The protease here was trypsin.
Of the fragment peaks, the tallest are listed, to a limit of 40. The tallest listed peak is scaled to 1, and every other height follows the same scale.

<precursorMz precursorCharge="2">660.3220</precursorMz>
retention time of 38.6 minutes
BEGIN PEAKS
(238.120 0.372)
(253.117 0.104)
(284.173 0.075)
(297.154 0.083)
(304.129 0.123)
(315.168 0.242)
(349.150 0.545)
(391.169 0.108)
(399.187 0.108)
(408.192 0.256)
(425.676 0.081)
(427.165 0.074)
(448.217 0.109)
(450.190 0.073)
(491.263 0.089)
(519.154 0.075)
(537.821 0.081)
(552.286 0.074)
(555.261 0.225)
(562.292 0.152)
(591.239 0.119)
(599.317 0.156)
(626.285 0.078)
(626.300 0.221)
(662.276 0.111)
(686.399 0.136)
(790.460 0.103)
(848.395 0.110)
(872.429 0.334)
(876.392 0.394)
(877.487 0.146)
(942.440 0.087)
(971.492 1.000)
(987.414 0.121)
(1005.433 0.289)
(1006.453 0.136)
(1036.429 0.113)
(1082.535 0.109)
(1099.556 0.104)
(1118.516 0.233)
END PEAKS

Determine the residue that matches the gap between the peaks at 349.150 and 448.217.
Peak-to-peak difference 99.067; matches valine (V), residue mass 99.068.

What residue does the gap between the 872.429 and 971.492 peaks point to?
They sit 99.063 apart, and that matches valine (V) (residue mass 99.068).

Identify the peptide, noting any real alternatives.
[+57.0215]-YQVSWSLDHK
Assignment confidence: 85%
Next best: other (15%)

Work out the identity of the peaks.
284.173  y2
297.154  internal QVS-H2O
315.168  internal QVS
349.150  b2
448.217  b3
599.317  y5
872.429  y7
971.492  y8
1082.535  y9-NH3
1099.556  y9

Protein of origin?
Translocon-associated protein subunit delta (SSR4, P51571), residues 86 to 95.

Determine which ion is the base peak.
The peak at m/z 971.492 is y8: the last 8 residues (VSWSLDHK), charge 1+.

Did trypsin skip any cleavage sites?
None present.